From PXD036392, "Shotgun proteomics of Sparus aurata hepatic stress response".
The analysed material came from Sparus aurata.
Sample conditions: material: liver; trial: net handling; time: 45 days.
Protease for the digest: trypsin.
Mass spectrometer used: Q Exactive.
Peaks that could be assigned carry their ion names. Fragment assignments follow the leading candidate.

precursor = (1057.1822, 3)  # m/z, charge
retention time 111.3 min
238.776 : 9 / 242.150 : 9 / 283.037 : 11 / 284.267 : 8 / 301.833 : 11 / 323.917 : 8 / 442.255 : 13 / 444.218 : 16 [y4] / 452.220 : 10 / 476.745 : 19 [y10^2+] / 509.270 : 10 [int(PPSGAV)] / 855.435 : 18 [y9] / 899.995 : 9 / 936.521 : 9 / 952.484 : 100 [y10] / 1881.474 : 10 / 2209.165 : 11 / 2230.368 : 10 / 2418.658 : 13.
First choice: GVVSQAMVMC(cam)ASSPDKVEILDPPSGAVPGDR
Confidence: uncertain
Neutral mass: 3168.525 Da